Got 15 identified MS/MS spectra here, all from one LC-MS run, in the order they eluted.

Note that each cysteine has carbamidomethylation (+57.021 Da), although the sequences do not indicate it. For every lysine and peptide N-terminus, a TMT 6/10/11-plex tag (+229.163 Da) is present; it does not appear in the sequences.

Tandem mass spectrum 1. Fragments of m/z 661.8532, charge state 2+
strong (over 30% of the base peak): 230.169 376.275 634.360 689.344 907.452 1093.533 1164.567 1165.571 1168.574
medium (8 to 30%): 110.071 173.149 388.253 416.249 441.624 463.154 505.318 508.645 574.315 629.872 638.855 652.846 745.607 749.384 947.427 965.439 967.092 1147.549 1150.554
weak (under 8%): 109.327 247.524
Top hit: WGTDEEK (confident, 99%)
Precursor mass error: -0.1 ppm
Bond coverage: 5 of 6
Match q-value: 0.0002
Fragment ions:
tag ion 230.169
y1 376.275
a1 388.253
b1 416.249
y2 505.318
b3 574.315
y3 634.360
p-H2O(2+) 652.846
b4 689.344
y4 749.384
y6 907.452
b6 947.427

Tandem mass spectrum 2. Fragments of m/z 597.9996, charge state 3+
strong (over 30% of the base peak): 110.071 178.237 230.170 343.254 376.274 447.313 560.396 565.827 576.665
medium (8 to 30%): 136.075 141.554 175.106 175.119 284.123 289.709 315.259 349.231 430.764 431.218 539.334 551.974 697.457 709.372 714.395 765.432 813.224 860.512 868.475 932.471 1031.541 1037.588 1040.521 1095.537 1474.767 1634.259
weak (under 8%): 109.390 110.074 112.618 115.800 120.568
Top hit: GIGEQM(+15.99)AYHLAK (confident, 98%)
Precursor mass error: +0.8 ppm
Bond coverage: 6 of 11
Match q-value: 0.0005
Fragment ions:
immonium H 110.071
immonium Y 136.075
tag ion 230.170
y4(2+) 349.231
y1 376.274
y5(2+) 430.764
y2 447.313
y3 560.396
p-CH4SO(3+) 576.665
y4 697.457
b5 714.395
y5 860.512
b7-CH4SO 868.475
b7 932.471
b8-CH4SO 1031.541
b8 1095.537

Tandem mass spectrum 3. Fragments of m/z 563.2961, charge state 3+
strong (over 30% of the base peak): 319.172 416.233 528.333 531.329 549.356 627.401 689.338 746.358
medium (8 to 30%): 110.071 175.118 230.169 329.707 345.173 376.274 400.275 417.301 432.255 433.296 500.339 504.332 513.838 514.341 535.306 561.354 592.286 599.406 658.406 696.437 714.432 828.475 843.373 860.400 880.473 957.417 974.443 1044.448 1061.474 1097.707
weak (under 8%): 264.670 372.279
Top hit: GLQVSNNGPCLGSR (confident, 99%)
Precursor mass error: -0.6 ppm
Bond coverage: 11 of 13
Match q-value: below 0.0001
Fragment ions:
y1 175.118
tag ion 230.169
y3 319.172
y6(2+) 345.173
a2 372.279
b2 400.275
y4 432.255
a3 500.339
b3 528.333
y5 592.286
a4 599.406
b4 627.401
y6 689.338
b5 714.432
y7 746.358
b6 828.475
y8-NH3 843.373
y8 860.400
y9-NH3 957.417
y9 974.443
y10-NH3 1044.448
y10 1061.474

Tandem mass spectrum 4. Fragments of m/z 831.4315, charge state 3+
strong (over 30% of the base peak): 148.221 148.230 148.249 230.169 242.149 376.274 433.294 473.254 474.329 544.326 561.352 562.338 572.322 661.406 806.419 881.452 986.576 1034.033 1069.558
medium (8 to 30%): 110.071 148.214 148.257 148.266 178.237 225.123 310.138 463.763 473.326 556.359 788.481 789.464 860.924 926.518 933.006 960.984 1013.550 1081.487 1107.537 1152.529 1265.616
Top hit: ENVPPDPEVCISHQVGEK (probable, 95%)
Precursor mass error: -2.2 ppm
Bond coverage: 10 of 17
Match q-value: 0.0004
Fragment ions:
immonium H 110.071
tag ion 230.169
internal PPD 310.138
y1 376.274
y6(2+) 463.763
b2 473.254
a3 544.326
y3 562.338
b3 572.322
y4 661.406
y5 789.464
y12(2+) 806.419
b6 881.452
y6 926.518
y15(2+) 960.984
y7 1013.550
b8 1107.537

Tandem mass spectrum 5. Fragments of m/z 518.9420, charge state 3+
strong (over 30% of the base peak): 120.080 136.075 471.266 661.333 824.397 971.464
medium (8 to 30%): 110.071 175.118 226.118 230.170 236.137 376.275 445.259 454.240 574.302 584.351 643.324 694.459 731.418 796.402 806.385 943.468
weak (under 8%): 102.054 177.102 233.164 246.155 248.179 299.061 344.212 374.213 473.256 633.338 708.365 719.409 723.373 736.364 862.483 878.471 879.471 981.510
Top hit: NTESYFIPQAR (confident, 99%)
Precursor mass error: +0.0 ppm
Bond coverage: 10 of 10
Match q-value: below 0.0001
Fragment ions:
immonium E 102.054
immonium F 120.080
immonium Y 136.075
y1 175.118
internal PQ 226.118
tag ion 230.170
y4(2+) 236.137
y2 246.155
b1 344.212
y3 374.213
b2 445.259
y4-NH3 454.240
y4 471.266
b3 574.302
y5 584.351
a4 633.338
b4-H2O 643.324
b4 661.333
y6 731.418
a5 796.402
b5-H2O 806.385
b5 824.397
a6 943.468
b6 971.464
y8 981.510

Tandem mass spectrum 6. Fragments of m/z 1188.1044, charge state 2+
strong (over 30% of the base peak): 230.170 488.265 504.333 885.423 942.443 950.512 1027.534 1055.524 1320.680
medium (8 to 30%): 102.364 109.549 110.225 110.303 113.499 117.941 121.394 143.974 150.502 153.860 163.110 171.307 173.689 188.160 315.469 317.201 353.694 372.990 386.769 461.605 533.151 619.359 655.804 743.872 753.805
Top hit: SGNPNGEGLPSWPAYDQK (probable, 90%)
Precursor mass error: -0.7 ppm
Bond coverage: 8 of 17
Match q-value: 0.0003
Fragment ions:
tag ion 230.170
b1 317.201
b3 488.265
y2 504.333
y3 619.359
b7 885.423
b8 942.443
y6 950.512
a9 1027.534
b9 1055.524
y9 1320.680

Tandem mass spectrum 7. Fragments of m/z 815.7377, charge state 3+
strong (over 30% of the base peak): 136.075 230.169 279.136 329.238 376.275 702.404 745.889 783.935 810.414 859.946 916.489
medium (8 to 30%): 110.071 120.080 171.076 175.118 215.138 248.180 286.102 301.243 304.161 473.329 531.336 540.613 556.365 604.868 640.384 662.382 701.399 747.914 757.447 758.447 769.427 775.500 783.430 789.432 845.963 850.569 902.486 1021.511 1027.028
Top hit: VPVDEHDVRVDEVLYEDST (probable, 90%)
Precursor mass error: +0.1 ppm
Bond coverage: 8 of 18
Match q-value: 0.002
Fragment ions:
immonium H 110.071
immonium Y 136.075
tag ion 230.169
a1 301.243
b1 329.238
b4 640.384
b11(2+) 745.889
b5 769.427
b12(2+) 810.414
b13(2+) 859.946
b14(2+) 916.489
b7 1021.511

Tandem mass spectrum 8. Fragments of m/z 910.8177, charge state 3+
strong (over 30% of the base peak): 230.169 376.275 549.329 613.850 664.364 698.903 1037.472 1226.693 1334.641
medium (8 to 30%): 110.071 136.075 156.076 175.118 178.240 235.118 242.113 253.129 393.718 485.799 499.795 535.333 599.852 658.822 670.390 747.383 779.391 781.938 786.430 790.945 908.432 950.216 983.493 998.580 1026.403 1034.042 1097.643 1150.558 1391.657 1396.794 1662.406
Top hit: LGRDDVLVELGPSIEEDCQK (confident, 99%)
Precursor mass error: +0.0 ppm
Bond coverage: 12 of 19
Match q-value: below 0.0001
Fragment ions:
tag ion 230.169
internal GPS 242.113
y1 376.275
b5(2+) 393.718
b7(2+) 499.795
b8(2+) 549.329
b9(2+) 613.850
y9-H2O(2+) 658.822
y3 664.364
b10(2+) 670.390
b11(2+) 698.903
y4 779.391
b13-H2O(2+) 781.938
b5 786.430
b13(2+) 790.945
y5 908.432
b7 998.580
b17(2+) 1034.042
y6 1037.472
b8 1097.643
y7 1150.558
b9 1226.693
y9 1334.641
y10 1391.657
b11 1396.794

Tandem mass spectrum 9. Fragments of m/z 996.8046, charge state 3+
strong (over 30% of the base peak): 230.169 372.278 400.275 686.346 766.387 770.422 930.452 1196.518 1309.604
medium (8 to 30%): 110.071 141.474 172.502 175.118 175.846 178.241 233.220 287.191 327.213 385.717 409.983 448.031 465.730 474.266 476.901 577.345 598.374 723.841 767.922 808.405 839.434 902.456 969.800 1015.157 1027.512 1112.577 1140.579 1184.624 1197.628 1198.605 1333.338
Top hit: GLPTGDCPLGPM(+15.99)THLGEEDWLYER (confident, 99%)
Precursor mass error: -2.6 ppm
Bond coverage: 12 of 23
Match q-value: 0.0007
Fragment ions:
immonium H 110.071
y1 175.118
tag ion 230.169
b1 287.191
a2 372.278
b2 400.275
b4 598.374
y11(2+) 723.841
y5 766.387
b6 770.422
a7 902.456
b7 930.452
b8 1027.512
b9 1140.579
y9 1196.518
y10 1309.604

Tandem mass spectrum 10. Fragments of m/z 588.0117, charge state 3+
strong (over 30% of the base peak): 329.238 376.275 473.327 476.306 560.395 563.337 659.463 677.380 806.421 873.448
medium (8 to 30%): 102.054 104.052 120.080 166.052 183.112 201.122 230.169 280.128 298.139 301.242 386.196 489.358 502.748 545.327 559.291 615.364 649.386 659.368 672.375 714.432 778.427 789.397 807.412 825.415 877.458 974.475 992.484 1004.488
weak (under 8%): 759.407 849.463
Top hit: EEAISNMVVALK (confident, 99%)
Precursor mass error: +1.2 ppm
Bond coverage: 9 of 11
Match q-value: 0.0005
Fragment ions:
immonium E 102.054
immonium M 104.052
tag ion 230.169
y1 376.275
y2 489.358
b3 559.291
y3 560.395
y4 659.463
b4 672.375
b5 759.407
b6 873.448
b7 1004.488

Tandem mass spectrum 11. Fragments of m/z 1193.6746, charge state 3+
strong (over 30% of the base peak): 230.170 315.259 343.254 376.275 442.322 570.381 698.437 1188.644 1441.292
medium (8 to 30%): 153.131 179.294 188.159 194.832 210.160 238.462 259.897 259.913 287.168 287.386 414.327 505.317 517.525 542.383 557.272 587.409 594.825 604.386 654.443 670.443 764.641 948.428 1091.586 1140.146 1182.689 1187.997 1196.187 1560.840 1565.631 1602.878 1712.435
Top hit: LVQQPQNASTFINRPALGILPPENFVEK (probable, 90%)
Precursor mass error: -0.2 ppm
Bond coverage: 9 of 27
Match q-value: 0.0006
Fragment ions:
tag ion 230.170
a1 315.259
b1 343.254
y1 376.275
a2 414.327
b2 442.322
y2 505.317
a3 542.383
b3 570.381
y8(2+) 594.825
y3 604.386
a4 670.443
b4 698.437
y7 1091.586
p-NH3(3+) 1187.997
y8 1188.644
b20(2+) 1196.187
y24(2+) 1441.292
y26-NH3(2+) 1560.840

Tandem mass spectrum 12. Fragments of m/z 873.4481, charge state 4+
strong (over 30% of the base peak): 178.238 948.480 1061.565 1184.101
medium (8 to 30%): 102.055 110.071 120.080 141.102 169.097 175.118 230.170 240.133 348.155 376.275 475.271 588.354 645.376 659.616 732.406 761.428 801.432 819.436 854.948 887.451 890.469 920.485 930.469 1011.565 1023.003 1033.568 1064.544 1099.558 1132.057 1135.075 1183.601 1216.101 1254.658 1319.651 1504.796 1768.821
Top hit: SGTIGSSELPAAFEAAGFHLNEHLYNM(+15.99)IIR (probable, 90%)
Precursor mass error: +2.3 ppm
Bond coverage: 8 of 29
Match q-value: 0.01
Fragment ions:
immonium E 102.055
immonium H 110.071
immonium F 120.080
internal PA-CO 141.102
internal PA 169.097
y1 175.118
tag ion 230.170
internal PAA 240.133
internal AFE 348.155
b3 475.271
b4 588.354
b5 645.376
b6 732.406
y6-CH4SO 761.428
b7-H2O 801.432
b7 819.436
a8 920.485
b8-H2O 930.469
b8 948.480
y8-CH4SO 1011.565
a9 1033.568
b9 1061.565
b21-H2O(2+) 1135.075
y10-CH4SO 1254.658
y12-CH4SO 1504.796

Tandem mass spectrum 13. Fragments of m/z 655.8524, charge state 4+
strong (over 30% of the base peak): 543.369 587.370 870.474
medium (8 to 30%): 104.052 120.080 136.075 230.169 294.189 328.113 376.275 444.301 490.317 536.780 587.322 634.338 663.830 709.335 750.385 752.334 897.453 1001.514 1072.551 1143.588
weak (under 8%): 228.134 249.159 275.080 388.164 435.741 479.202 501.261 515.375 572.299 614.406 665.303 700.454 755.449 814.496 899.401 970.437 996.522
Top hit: LTVPDDMAANCIYLNIPNK (confident, 99%)
Precursor mass error: -0.1 ppm
Bond coverage: 12 of 18
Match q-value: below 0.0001
Fragment ions:
immonium M 104.052
immonium Y 136.075
internal LN 228.134
tag ion 230.169
internal NC 275.080
y3(2+) 294.189
internal PDD 328.113
y1 376.275
internal NCI 388.164
b2 444.301
y2 490.317
a3 515.375
b3 543.369
y3 587.370
y4 700.454
b5 755.449
y5 814.496
b6 870.474
b7 1001.514
b8 1072.551
b9 1143.588

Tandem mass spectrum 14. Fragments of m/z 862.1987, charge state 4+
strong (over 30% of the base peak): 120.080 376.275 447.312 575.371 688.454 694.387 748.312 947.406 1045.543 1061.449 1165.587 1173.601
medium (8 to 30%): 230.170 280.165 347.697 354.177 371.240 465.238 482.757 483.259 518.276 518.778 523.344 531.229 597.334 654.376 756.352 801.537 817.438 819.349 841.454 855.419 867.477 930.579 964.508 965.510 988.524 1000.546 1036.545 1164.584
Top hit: CDQDAQNPLSAGLQGASLMETVELLQAK (probable, 90%)
Precursor mass error: +0.7 ppm
Bond coverage: 10 of 27
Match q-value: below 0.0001
Fragment ions:
tag ion 230.170
y1 376.275
y2 447.312
y3 575.371
y4 688.454
b4 748.312
y5 801.537
b5 819.349
y6 930.579
b6 947.406
y17-NH3(2+) 1000.546
b7 1061.449

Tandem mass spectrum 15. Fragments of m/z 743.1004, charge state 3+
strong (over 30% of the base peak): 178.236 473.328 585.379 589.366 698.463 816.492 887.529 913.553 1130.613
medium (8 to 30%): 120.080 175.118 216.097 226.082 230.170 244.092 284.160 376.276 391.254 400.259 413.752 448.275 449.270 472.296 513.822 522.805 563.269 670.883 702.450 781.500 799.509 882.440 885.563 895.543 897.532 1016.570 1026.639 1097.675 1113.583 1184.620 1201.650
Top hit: LEILTNLANEANISTLLR (confident, 99%)
Precursor mass error: +0.3 ppm
Bond coverage: 13 of 17
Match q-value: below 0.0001
Fragment ions:
y1 175.118
internal TN 216.097
internal NE-H2O 226.082
tag ion 230.170
internal NE 244.092
b2 472.296
b3 585.379
y5 589.366
b4 698.463
y6 702.450
b5-H2O 781.500
b5 799.509
y7 816.492
a6 885.563
y8 887.529
b6-H2O 895.543
b6 913.553
y9 1016.570
b7 1026.639
b8 1097.675
y10-NH3 1113.583
y10 1130.613
y11-NH3 1184.620
y11 1201.650

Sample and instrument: The sample was sourced from Felis catus. Digestion enzyme: trypsin. Measured on Orbitrap Fusion Lumos.